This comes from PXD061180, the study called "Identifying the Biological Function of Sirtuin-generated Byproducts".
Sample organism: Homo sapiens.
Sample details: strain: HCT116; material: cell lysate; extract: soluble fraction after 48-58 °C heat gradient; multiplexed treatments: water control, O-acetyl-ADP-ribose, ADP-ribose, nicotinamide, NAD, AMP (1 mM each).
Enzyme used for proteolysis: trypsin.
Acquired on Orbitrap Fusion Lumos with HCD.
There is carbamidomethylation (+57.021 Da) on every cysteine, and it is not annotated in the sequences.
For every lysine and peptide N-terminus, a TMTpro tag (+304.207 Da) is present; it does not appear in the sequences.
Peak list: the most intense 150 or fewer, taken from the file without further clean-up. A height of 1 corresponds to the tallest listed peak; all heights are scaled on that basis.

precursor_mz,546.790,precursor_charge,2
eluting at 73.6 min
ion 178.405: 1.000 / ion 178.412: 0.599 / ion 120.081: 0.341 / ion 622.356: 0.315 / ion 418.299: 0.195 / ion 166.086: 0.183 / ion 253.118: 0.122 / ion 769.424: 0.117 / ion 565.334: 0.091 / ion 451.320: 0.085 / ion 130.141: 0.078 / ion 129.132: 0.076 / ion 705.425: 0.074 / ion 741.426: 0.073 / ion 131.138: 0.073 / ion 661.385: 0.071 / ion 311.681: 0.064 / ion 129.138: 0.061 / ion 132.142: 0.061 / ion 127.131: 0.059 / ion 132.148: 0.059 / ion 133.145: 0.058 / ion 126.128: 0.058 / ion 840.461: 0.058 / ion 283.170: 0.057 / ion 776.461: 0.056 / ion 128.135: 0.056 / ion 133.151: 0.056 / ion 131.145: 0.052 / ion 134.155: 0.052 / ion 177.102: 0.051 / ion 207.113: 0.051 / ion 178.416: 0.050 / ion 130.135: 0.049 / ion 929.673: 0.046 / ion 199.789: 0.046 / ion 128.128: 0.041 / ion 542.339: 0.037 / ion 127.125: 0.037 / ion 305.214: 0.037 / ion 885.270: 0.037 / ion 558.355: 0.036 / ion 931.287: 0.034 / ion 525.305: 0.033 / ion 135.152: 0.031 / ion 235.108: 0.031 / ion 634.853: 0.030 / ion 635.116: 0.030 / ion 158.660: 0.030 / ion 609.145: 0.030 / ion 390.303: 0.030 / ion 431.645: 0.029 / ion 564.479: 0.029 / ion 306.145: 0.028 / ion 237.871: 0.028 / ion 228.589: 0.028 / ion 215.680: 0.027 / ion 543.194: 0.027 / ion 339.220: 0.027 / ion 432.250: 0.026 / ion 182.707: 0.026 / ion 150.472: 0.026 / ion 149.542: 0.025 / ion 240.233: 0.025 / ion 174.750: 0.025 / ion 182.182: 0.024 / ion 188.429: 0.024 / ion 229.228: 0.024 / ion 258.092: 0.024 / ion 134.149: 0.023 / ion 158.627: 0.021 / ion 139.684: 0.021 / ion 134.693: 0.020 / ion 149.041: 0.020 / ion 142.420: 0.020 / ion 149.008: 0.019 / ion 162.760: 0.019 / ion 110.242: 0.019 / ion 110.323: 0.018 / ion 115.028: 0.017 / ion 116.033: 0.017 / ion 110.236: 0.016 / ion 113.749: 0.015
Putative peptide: LM[Oxidation]GFASF, confident
Elemental formula: C45[13C]7H78N8[15N]2O13S
Matched intensity: 47%
Protein: U4/U6.U5 small nuclear ribonucleoprotein 27 kDa protein (SNRNP27, Q8WVK2)
Protein positions: 106-112
Organism: Homo sapiens
Termini: one end was not made by the enzyme
Peak assignments: y1 = 166.086; y2 = 253.118; b1 = 418.299; b2 = 565.334; b3 = 622.356; b4 = 769.424; b5 = 840.461; y2-H2O = 235.108; y3-H2O = 306.145; b3-CH4SO = 558.355; b4-CH4SO = 705.425; b5-CH4SO = 776.461; a1 = 390.303; a4 = 741.426; Imm-F = 120.081; cleaved tag = 305.214; tag reporter = 126.128; tag reporter = 127.125; tag reporter = 127.131; tag reporter = 128.128; tag reporter = 128.135; tag reporter = 129.132; tag reporter = 129.138; tag reporter = 130.135; tag reporter = 130.141; tag reporter = 131.138; tag reporter = 131.145; tag reporter = 132.142; tag reporter = 132.148; tag reporter = 133.145; tag reporter = 133.151; tag reporter = 134.149; tag reporter = 134.155; tag reporter = 135.152